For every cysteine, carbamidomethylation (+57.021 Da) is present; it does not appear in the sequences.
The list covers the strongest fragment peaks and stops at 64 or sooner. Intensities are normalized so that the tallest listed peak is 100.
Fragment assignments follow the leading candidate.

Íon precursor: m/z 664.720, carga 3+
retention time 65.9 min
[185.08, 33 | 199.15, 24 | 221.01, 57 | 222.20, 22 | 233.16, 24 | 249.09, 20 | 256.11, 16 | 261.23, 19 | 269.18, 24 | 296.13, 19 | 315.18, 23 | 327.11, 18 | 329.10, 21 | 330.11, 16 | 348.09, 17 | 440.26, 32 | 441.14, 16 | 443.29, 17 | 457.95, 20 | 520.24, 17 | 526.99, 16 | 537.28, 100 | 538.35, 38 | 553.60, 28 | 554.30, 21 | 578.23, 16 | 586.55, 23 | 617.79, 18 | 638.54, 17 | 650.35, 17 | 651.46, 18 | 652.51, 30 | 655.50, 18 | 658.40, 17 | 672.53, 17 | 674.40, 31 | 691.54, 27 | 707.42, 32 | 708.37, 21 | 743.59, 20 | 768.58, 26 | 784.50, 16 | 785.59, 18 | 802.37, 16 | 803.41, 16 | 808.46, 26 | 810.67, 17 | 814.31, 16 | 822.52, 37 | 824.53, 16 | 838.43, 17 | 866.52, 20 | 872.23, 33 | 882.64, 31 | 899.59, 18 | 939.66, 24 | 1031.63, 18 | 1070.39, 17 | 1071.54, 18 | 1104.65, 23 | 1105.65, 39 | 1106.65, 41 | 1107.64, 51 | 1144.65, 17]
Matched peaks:
m/z 256.11: y2+
m/z 652.51: y6+
m/z 1031.63: y10+
m/z 1144.65: y11+
m/z 520.24: y14+++
m/z 866.52: y16++
m/z 578.23: y16+++
m/z 261.23: b2+
m/z 348.09: b3+
m/z 1105.65: b10+
m/z 553.60: b10++
m/z 233.16: a2+
Best match: IFSSVQWLSGVK(+8.01)PVLSTK(+8.01) (secure, 98%)
Elemental formula: C81[13C]12H150N18[15N]4O25; Theoretical neutral mass: 1991.1426 Da; Backbone bonds with an ion: 8 of 17; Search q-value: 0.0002; Source protein: (E3-independent) E2 ubiquitin-conjugating enzyme (UBE2O, Q9C0C9); Order taken from the database: I1-F2, V5-W7, S9-G10, V11-K12, P13-S16, T17-K18

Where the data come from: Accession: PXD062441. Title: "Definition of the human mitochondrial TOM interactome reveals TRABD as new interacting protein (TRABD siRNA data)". The analysed material came from Homo sapiens. Sample conditions: strain: HEK293 Flp-In T-REx; material: whole cell lysate; medium: SILAC DMEM high glucose with 10% dialyzed FBS; time: 72 h after siRNA transfection; silac mix: TRABD siRNA versus non-targeting siRNA. Peptides were generated by digestion with trypsin. Acquisition details: instrument Orbitrap Ascend, fragmentation HCD. Fragment tolerance: 0.5 m/z.